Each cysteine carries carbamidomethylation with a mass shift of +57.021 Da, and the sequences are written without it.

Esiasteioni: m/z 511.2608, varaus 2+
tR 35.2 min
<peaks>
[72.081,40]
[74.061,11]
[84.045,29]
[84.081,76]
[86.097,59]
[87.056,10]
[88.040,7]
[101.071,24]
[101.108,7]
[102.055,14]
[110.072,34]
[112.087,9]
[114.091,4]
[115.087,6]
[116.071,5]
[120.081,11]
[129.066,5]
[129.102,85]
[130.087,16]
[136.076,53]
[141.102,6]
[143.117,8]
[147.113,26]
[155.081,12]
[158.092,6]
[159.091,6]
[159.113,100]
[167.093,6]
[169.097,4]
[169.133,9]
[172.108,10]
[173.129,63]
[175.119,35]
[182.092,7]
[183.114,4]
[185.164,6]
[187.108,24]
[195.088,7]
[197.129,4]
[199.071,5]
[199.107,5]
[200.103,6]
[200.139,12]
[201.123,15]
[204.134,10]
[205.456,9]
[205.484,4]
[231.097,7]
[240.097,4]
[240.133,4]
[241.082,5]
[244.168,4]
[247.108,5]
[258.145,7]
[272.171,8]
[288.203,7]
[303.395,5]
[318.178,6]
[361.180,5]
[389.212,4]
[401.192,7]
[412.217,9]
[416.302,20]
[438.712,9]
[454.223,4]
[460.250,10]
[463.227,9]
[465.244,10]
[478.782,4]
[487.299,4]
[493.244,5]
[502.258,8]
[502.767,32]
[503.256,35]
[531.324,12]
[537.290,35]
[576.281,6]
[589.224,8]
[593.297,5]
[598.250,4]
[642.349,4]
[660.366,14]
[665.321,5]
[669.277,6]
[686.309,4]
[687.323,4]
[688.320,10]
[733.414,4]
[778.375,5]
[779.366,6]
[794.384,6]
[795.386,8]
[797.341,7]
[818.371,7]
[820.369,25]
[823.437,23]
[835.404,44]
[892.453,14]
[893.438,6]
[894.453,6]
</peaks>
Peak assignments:
mz,ion
147.113,y(1)
204.134,y(2)
318.178,y(3)
465.244,y(4)
593.297,y(5)
361.180,y(6)^2
778.375,y(7)
835.404,y(8)
187.108,b(2)
818.371,b(8)
129.102,y(1)-H2O
130.087,y(1)-NH3
576.281,y(5)-NH3
169.097,b(2)-H2O
687.323,b(7)-NH3
159.113,a(2)
502.258,precursor-H2O^2
72.081,Imm-V
84.045,Imm-Q-NH3
84.081,Imm-K-NH3
87.056,Imm-N
101.071,Imm-Q
101.108,Imm-K
120.081,Imm-F
Best candidate: SVGGQQFNGK
Estimated probability: 99%
Molecular formula: C43H68N14O15
Calculated monoisotopic mass: 1020.4989 Da
Intensity explained: 39%
Order taken from the database: S1-V2

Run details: Taxon: Homo sapiens. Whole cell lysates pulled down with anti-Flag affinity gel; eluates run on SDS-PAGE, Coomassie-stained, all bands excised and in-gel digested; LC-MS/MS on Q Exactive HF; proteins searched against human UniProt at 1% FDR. Experimental condition: material: cells; extract: anti-Flag immunoprecipitation. Protease for the digest: trypsin. Fragmentation was carried out by HCD, with Q Exactive HF as the instrument.